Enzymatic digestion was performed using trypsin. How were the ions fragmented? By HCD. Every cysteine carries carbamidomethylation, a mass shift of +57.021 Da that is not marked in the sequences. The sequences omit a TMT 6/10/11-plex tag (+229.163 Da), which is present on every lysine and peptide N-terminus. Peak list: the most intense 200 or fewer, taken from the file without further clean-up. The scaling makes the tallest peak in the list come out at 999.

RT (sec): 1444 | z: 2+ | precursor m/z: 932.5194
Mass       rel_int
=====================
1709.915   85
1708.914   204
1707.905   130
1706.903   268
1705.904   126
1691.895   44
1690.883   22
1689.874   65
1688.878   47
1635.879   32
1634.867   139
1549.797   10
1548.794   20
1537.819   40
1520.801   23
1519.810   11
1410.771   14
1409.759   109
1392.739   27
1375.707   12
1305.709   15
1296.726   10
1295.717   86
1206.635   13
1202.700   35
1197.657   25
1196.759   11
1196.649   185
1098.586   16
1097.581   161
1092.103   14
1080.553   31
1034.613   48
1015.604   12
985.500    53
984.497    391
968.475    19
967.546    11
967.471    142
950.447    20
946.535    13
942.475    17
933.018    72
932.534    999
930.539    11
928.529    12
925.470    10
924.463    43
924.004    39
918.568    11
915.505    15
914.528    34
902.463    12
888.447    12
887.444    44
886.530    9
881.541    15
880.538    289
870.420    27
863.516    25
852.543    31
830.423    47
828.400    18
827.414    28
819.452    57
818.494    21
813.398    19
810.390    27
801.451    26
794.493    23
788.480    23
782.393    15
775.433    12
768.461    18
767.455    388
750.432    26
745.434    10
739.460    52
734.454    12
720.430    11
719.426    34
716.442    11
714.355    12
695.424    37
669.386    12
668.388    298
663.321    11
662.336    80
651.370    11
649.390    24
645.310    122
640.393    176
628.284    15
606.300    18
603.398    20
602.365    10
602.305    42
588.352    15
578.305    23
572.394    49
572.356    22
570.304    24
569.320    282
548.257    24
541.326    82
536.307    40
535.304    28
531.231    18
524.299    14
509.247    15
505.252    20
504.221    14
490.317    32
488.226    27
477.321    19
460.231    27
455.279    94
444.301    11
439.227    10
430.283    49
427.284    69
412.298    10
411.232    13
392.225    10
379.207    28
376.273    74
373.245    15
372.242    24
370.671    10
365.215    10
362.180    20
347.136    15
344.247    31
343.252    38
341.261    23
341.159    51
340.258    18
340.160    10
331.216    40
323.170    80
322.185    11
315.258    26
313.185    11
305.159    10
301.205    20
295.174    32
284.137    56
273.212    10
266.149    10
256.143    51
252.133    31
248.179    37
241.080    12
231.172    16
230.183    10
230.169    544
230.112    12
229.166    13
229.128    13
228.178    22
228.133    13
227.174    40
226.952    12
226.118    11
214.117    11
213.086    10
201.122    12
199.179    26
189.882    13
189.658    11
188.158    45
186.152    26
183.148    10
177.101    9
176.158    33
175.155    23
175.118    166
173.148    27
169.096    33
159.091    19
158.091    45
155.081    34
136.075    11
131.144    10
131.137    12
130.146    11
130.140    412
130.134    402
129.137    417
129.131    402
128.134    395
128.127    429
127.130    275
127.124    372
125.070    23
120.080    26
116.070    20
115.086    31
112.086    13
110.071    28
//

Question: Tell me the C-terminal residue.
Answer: That is arginine (R).

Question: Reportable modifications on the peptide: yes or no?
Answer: No.

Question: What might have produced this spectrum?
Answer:
1. PQNVVLPGPAPWGFR, 99%

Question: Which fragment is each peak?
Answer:
* 175.118 = y1
* 322.185 = y2
* 379.207 = y3
* 662.336 = y5
* 830.423 = y7
* 887.444 = y8
* 984.497 = y9
* 1097.581 = y10
* 1196.649 = y11
* 1295.717 = y12
* 1409.759 = y13
* 1537.819 = y14
* 455.279 = b2
* 569.320 = b3
* 668.388 = b4
* 767.455 = b5
* 880.538 = b6
* 1034.613 = b8
* 1202.700 = b10
* 158.091 = y1-NH3
* 305.159 = y2-NH3
* 362.180 = y3-NH3
* 548.257 = y4-NH3
* 645.310 = y5-NH3
* 813.398 = y7-NH3
* 870.420 = y8-NH3
* 967.471 = y9-NH3
* 1080.553 = y10-NH3
* 1392.739 = y13-NH3
* 1520.801 = y14-NH3
* 750.432 = b5-NH3
* 863.516 = b6-NH3
* 427.284 = a2
* 541.326 = a3
* 640.393 = a4
* 739.460 = a5
* 852.543 = a6
* 924.004 = parent-NH3²⁺
* 155.081 = int. PG
* 169.096 = int. PA
* 214.117 = int. NV
* 226.118 = int. GPA
* 252.133 = int. PGP
* 256.143 = int. PW-CO
* 266.149 = int. PAP
* 284.137 = int. PW
* 313.185 = int. NVV
* 323.170 = int. PGPA
* 341.159 = int. PWG
* 365.215 = int. LPGP
* 488.226 = int. PWGF
* 509.247 = int. PAPWG
* 606.300 = int. PGPAPW
* 112.086 = immonium R-NH3
* 120.080 = immonium F
* 159.091 = immonium W
* 230.169 = whole tag
* 127.124 = reporter
* 127.130 = reporter
* 128.127 = reporter
* 128.134 = reporter
* 129.131 = reporter
* 129.137 = reporter
* 130.134 = reporter
* 130.140 = reporter
* 130.146 = reporter
* 131.137 = reporter
* 131.144 = reporter
* 231.172 = whole tag iso1
* 669.386 = b4 iso1
* 768.461 = b5 iso1
* 881.541 = b6 iso1
* 888.447 = y8 iso1
* 968.475 = y9-NH3 iso1
* 985.500 = y9 iso1
* 1098.586 = y10 iso1
* 1197.657 = y11 iso1
* 1296.726 = y12 iso1
* 1410.771 = y13 iso1

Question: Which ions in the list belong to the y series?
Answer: y1, y2, y3, y5, y7, y8, y9, y10, y11, y12, y13 and y14.

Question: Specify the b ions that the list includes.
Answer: b2, b3, b4, b5, b6, b8 and b10.